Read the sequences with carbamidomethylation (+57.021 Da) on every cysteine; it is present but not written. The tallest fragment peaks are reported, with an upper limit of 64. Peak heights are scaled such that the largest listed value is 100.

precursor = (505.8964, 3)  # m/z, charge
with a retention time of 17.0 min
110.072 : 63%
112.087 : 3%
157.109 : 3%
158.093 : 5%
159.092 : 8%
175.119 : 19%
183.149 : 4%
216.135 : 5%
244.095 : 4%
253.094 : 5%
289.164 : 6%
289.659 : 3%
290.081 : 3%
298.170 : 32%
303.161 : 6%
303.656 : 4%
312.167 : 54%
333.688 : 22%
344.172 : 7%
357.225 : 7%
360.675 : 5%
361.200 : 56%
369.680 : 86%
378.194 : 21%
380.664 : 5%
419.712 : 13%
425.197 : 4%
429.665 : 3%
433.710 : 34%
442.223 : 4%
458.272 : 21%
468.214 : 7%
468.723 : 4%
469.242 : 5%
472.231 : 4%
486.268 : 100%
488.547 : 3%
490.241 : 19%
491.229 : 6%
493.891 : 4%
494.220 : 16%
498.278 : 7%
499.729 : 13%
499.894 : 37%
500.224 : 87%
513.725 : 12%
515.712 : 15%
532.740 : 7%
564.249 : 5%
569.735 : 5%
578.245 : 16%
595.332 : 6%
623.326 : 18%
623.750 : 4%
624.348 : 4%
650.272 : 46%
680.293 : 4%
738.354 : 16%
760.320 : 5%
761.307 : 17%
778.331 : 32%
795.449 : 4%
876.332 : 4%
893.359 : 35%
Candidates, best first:
#1 RISEHDQCEWR (99%)
Mods: only the fixed ones
Elemental formula: C62H94N22O21S
Mass error: -0.7 ppm
What each peak is:
110.072 : 63% "immonium H"
112.087 : 3% "immonium R-NH3"
157.109 : 3% "y(1)-H2O+"
158.093 : 5% "y(1)-NH3+"
159.092 : 8% "immonium W"
175.119 : 19% "y(1)+"
183.149 : 4% "unknown"
216.135 : 5% "unknown"
244.095 : 4% "internal DQ"
253.094 : 5% "internal HD"
289.164 : 6% "unknown"
289.659 : 3% "unknown"
290.081 : 3% "internal CE"
298.170 : 32% "unknown"
303.161 : 6% "b(5)-H2O++"
303.656 : 4% "b(5)-NH3++"
312.167 : 54% "b(5)++"
333.688 : 22% "unknown"
344.172 : 7% "y(2)-NH3+"
357.225 : 7% "b(3)+"
360.675 : 5% "b(6)-H2O++"
361.200 : 56% "y(2)+"
369.680 : 86% "b(6)++"
378.194 : 21% "unknown"
380.664 : 5% "y(5)-H2O++"
419.712 : 13% "unknown"
425.197 : 4% "b(7)-NH3++"
429.665 : 3% "unknown"
433.710 : 34% "b(7)++"
442.223 : 4% "unknown"
458.272 : 21% "a(4)+"
468.214 : 7% "unknown"
468.723 : 4% "unknown"
469.242 : 5% "b(4)-NH3+"
472.231 : 4% "y(3)-H2O+"
486.268 : 100% "b(4)+"
488.547 : 3% "unknown"
490.241 : 19% "y(3)+"
491.229 : 6% "unknown"
493.891 : 4% "unknown"
494.220 : 16% "unknown"
498.278 : 7% "unknown"
499.729 : 13% "unknown"
499.894 : 37% "precursor-H2O+++"
500.224 : 87% "precursor-NH3+++"
513.725 : 12% "b(8)++"
515.712 : 15% "y(7)++"
532.740 : 7% "unknown"
564.249 : 5% "unknown"
569.735 : 5% "b(9)-NH3++"
578.245 : 16% "b(9)++"
595.332 : 6% "a(5)+"
623.326 : 18% "b(5)+"
623.750 : 4% "y(9)++"
624.348 : 4% "unknown"
650.272 : 46% "y(4)+"
680.293 : 4% "y(10)++"
738.354 : 16% "b(6)+"
760.320 : 5% "y(5)-H2O+"
761.307 : 17% "y(5)-NH3+"
778.331 : 32% "y(5)+"
795.449 : 4% "unknown"
876.332 : 4% "y(6)-NH3+"
893.359 : 35% "y(6)+"

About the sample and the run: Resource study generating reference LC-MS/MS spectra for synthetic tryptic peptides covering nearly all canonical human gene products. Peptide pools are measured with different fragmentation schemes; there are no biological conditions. Recorded for this sample: run type: standard. The fragments were produced by HCD. These are synthetic peptides, not a digest.